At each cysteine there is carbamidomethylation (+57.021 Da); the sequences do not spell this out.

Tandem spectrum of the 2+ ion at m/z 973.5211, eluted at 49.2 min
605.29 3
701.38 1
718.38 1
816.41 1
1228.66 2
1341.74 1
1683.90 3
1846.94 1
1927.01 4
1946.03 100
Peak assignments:
* 701.38 = y7
* 816.41 = y8 +N(+0.98)
* 1228.66 = y12
* 1341.74 = y13 +I
* 1683.90 = y16 +NLD
* 1846.94 = y17 +Y
* 605.29 = b5
* 718.38 = b6 +I
* 1946.03 = prec
Candidate: VYNLDINGLKN(+0.98)ALSN(+0.98)APK (favoured, 65%); else VYNLDIN(+0.98)GLKNALSN(+0.98)APK (outside chance, 20%); else other (outside chance, 15%)
The fragments leave the site open.

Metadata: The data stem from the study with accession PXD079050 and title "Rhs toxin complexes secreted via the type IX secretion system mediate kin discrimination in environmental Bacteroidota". Sample source (organism): Chryseobacterium nematophagum. Sample conditions: material: culture supernatant (secreted proteins); genotype: wild type; time: overnight culture; extract: TCA precipitation. Digestion: trypsin. Instrument of acquisition: timsTOF HT.